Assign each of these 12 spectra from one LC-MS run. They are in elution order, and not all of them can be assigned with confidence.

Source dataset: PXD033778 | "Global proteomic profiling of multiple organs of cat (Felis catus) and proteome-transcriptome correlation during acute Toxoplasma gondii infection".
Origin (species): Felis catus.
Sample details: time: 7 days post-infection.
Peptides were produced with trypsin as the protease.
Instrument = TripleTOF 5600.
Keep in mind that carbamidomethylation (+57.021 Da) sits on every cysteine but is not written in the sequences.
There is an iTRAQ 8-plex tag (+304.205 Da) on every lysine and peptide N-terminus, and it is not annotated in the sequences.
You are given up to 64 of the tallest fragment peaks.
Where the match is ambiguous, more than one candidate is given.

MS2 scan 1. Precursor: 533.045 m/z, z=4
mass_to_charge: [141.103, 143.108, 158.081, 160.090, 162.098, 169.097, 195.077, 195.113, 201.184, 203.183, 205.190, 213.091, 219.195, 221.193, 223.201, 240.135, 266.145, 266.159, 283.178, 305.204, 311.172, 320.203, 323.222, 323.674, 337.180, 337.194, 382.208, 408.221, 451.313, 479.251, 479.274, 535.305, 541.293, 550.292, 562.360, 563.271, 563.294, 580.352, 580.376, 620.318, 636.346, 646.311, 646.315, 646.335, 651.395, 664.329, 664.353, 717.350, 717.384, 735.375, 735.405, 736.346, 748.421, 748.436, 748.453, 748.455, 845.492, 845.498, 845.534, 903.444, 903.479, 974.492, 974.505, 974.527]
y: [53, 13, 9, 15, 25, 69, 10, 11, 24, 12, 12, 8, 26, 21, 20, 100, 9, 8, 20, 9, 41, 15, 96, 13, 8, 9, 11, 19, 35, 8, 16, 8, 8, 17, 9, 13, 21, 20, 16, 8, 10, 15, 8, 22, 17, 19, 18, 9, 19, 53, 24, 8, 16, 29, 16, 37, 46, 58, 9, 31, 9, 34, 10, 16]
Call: unidentified

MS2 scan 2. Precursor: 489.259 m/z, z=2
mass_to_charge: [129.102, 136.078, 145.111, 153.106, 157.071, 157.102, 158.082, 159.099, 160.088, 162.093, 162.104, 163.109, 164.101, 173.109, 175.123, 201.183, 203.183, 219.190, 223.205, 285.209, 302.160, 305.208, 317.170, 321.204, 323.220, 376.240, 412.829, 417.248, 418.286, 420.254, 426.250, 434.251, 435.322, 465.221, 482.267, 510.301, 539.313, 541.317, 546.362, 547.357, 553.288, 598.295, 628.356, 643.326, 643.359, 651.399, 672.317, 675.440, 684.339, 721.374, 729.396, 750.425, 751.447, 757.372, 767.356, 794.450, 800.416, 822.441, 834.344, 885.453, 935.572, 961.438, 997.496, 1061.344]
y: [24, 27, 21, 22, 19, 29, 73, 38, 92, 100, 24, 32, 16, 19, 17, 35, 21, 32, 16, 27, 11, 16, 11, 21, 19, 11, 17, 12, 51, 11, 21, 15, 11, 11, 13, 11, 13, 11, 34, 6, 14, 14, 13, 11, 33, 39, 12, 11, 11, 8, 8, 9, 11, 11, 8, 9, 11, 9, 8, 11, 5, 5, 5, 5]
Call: unidentified

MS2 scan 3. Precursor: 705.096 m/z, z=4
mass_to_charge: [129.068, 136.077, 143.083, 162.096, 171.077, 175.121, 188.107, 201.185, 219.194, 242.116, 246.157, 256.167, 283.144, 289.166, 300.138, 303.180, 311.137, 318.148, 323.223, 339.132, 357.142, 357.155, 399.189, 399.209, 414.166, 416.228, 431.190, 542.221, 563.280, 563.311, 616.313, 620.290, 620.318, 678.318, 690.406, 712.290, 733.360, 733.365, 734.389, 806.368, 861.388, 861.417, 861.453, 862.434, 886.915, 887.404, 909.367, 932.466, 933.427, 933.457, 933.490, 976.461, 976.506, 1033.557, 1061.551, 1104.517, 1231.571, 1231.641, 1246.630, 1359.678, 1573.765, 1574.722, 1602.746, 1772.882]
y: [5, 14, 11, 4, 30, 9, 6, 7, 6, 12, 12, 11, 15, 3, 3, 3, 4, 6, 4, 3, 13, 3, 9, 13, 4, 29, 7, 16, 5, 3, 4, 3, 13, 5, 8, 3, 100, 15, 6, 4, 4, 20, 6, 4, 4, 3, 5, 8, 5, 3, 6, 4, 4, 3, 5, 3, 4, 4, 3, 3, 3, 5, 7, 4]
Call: not identified

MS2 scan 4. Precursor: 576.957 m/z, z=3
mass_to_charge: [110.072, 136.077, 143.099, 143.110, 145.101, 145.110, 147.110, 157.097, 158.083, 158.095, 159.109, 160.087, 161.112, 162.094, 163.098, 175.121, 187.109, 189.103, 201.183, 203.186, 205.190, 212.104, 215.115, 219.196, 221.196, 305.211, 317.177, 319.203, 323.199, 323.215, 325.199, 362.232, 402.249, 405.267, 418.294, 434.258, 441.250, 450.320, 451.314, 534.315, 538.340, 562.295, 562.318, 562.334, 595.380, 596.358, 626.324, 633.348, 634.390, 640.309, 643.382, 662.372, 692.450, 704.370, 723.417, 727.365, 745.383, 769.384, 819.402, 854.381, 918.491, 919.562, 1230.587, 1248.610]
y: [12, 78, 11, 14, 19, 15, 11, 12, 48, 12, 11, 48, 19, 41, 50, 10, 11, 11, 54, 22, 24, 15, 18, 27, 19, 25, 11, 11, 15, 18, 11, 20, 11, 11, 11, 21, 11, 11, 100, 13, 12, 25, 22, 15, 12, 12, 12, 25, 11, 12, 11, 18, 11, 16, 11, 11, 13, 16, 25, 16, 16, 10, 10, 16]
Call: no peptide assigned

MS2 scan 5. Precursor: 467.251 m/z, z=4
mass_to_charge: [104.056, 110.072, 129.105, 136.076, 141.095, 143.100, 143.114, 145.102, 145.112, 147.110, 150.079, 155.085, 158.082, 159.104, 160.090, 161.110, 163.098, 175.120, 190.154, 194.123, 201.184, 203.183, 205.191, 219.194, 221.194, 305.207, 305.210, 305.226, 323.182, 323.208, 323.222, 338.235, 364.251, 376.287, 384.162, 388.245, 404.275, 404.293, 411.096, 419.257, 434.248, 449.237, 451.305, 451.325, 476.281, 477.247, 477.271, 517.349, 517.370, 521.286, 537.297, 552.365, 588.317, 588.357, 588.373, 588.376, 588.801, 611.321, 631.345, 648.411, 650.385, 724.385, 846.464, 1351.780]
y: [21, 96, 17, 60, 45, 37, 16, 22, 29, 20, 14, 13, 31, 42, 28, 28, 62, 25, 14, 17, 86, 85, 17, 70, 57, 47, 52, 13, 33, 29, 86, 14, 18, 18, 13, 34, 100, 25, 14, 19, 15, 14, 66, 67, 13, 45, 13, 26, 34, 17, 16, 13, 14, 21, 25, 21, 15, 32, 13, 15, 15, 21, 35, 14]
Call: no confident match

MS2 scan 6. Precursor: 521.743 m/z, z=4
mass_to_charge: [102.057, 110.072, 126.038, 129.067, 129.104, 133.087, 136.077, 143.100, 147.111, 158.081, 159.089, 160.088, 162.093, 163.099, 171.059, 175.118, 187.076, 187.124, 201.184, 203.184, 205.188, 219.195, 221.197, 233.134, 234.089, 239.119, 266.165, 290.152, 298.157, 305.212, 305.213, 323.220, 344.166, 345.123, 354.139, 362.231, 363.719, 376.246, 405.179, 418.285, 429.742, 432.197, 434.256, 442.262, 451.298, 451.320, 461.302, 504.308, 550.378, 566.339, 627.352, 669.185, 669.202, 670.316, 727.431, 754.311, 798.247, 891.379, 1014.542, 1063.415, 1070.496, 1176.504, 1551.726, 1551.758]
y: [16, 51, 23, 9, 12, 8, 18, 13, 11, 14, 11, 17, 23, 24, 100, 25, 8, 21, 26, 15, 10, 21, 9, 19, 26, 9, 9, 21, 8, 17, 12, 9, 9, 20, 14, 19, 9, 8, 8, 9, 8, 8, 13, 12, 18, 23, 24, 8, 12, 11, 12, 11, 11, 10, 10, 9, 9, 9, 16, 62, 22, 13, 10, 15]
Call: unidentified

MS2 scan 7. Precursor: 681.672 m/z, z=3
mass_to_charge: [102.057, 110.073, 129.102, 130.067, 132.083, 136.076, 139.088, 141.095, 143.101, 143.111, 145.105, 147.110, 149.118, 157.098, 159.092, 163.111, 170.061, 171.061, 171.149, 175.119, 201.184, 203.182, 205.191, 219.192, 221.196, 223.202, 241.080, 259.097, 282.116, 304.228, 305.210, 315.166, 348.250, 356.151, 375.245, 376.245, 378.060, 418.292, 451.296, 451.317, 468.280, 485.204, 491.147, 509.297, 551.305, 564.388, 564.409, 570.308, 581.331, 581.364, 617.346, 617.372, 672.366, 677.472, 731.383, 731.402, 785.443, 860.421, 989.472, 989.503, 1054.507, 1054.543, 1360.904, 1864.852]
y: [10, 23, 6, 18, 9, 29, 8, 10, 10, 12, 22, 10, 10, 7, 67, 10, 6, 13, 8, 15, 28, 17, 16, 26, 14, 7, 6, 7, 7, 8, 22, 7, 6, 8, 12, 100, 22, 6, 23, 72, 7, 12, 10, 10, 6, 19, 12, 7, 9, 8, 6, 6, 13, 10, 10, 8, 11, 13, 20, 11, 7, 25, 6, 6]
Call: none found

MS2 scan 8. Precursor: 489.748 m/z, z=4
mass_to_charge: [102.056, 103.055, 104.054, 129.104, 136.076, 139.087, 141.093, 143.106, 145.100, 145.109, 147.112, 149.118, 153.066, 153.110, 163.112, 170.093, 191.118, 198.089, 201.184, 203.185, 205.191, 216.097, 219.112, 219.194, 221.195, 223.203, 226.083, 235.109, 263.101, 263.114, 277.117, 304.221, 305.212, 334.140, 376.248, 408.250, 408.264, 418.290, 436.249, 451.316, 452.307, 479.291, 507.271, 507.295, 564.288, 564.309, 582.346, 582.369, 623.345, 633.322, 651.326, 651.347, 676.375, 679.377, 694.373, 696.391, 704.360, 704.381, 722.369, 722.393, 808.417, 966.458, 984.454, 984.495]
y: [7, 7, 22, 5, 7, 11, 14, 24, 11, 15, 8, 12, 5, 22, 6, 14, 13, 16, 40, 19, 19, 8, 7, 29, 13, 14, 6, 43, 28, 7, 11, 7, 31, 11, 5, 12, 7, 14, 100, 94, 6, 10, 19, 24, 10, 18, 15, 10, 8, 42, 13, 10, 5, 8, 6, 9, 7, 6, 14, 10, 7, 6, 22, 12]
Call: not identified

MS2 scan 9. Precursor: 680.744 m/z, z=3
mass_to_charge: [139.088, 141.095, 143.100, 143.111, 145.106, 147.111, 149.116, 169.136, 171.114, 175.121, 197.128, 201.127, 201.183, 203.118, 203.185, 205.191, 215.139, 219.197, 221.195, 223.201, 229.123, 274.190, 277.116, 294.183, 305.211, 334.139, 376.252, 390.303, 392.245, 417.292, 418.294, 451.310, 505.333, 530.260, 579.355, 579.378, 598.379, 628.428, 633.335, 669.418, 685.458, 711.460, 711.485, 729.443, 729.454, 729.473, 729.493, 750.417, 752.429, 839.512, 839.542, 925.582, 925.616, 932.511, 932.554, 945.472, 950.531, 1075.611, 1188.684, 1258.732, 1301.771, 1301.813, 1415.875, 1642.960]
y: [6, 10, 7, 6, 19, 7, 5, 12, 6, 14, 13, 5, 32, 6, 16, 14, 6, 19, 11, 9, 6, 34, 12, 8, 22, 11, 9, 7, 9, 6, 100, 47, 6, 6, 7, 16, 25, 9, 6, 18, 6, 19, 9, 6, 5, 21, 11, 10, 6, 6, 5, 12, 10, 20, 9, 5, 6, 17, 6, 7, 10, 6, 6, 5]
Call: LPLTPVFEGLAFK
Probability correct: 0.98
Bond coverage: 9 of 12; Protein's organism: Felis catus
Peak annotations: 451.31: y1 | 598.38: y2 | 669.42: y3 | 839.54: y5 | 418.29: b1 | 628.43: b3 | 729.47: b4 | 925.62: b6 | 1258.73: b9 | 711.46: b4-H2O | 390.30: a1 | 334.14: int FEG | 530.26: int PVFEG | 305.21: cleaved tag

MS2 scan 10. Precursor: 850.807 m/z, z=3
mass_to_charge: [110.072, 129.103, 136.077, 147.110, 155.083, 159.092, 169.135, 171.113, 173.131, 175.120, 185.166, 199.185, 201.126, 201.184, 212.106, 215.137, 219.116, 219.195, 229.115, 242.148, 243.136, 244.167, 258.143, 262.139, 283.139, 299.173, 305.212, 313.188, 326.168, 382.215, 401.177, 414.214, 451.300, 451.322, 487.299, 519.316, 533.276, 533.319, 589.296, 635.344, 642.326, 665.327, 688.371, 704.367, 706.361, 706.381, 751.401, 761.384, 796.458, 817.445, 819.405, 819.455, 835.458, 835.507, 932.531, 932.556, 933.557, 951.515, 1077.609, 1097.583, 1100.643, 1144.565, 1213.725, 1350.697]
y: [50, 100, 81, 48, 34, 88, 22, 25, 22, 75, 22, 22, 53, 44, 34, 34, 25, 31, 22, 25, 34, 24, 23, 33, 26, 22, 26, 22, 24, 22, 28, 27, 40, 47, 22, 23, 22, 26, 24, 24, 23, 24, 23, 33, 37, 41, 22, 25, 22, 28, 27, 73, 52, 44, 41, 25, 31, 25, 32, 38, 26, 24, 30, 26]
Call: GSWALLWQQVLEPTWK
Probability correct: 0.75
Peak annotations: 451.32: y1 | 835.51: y4 | 1077.61: y6 | 635.34: b3 | 706.38: b4 | 819.46: b5 | 932.56: b6 | 688.37: b4-H2O | 159.09: immonium W | 305.21: cleaved tag

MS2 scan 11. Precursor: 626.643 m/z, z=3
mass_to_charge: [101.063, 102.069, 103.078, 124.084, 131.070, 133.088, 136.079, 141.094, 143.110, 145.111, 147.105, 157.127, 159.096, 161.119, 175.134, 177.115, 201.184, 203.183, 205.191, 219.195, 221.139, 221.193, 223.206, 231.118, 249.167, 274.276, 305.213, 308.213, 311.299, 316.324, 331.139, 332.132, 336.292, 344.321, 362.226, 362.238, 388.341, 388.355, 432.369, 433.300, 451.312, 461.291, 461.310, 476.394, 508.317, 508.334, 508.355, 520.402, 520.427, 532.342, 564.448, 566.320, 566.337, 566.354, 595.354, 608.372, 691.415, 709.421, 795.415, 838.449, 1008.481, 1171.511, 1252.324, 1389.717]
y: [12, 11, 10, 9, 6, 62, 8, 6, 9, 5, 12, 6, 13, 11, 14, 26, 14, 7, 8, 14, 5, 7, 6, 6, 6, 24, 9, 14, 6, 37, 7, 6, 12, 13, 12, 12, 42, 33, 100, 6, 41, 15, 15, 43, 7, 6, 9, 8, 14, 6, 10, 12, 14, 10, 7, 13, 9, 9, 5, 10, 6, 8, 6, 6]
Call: unidentified

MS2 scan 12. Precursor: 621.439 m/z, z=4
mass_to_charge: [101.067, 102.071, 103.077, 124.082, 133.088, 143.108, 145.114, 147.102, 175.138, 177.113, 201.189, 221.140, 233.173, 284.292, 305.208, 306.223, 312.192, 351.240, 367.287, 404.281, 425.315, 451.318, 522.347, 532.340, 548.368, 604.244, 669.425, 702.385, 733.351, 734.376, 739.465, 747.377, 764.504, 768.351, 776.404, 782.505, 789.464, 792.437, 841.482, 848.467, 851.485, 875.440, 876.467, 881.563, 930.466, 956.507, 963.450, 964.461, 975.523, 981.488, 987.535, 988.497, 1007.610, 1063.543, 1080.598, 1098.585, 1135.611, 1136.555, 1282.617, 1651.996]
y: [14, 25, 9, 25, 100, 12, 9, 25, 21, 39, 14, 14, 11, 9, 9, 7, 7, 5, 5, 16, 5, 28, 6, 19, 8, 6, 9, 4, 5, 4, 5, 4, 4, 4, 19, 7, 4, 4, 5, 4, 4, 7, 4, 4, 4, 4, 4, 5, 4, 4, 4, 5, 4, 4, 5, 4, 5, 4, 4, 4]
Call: no peptide assigned